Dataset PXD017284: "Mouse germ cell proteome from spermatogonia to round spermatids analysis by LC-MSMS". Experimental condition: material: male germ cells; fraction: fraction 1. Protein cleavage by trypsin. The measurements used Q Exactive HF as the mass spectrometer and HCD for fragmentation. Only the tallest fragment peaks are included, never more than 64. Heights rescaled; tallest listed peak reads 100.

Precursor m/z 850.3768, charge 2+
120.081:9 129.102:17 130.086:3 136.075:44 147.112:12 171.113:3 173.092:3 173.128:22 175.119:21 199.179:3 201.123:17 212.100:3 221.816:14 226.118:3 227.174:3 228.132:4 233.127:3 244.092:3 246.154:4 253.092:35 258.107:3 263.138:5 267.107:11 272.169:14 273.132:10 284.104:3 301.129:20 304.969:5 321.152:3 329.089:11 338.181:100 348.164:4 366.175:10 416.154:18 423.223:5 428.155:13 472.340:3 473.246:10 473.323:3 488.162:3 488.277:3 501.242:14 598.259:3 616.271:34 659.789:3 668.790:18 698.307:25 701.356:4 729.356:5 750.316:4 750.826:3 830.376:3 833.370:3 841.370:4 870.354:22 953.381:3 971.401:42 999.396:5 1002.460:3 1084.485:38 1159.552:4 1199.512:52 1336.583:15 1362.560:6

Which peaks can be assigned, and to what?
- imm(Y), 136.075
- a2, 173.128
- y1, 175.119
- b2, 201.123
- HD internal, 253.092
- YH-CO internal, 273.132
- YH internal, 301.129
- y2-NH3, 321.152
- y2, 338.181
- HDI internal, 366.175
- YHD internal, 416.154
- a4, 473.246
- b4, 501.242
- b5-H2O, 598.259
- b5, 616.271
- y12-H2O++, 659.789
- y12++, 668.790
- y6, 698.307
- a6, 701.356
- b6, 729.356
- y13++, 750.316
- precursor-H2O++, 841.370
- y8, 870.354
- y9, 971.401
- y10, 1084.485
- y11, 1199.512

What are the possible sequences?
SLYHDITGDTSGDYR, 0.99